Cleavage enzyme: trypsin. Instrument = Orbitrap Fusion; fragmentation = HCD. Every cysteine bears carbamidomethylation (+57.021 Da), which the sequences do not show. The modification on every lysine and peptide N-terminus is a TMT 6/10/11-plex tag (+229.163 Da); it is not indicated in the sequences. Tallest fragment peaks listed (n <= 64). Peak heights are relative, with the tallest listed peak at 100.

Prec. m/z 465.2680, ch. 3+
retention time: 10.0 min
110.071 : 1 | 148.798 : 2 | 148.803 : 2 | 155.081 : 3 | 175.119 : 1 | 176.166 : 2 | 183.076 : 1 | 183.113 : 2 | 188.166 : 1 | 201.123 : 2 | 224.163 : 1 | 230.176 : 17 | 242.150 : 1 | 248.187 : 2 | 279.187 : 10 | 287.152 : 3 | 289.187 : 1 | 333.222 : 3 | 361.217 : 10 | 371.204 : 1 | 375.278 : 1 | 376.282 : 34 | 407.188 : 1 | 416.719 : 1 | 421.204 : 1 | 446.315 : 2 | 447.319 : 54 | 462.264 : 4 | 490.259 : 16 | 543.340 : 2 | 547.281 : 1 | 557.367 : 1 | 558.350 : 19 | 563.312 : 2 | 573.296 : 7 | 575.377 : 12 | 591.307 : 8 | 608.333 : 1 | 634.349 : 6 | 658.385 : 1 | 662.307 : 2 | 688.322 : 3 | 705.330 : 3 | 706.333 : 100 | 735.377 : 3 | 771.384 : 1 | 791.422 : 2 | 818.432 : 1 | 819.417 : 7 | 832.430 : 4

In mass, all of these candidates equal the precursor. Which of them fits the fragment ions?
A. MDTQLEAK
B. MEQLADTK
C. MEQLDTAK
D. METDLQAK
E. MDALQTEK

D

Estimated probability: 99%
Labelled peaks: 224.163 is y2^2+ | 333.222 is a1 | 361.217 is b1 | 376.282 is y1 | 447.319 is y2 | 462.264 is a2 | 490.259 is b2 | 557.367 is y3-H2O | 558.350 is y3-NH3 | 563.312 is a3 | 573.296 is b3-H2O | 575.377 is y3 | 591.307 is b3 | 688.322 is b4-H2O | 706.333 is b4 | 791.422 is a5 | 819.417 is b5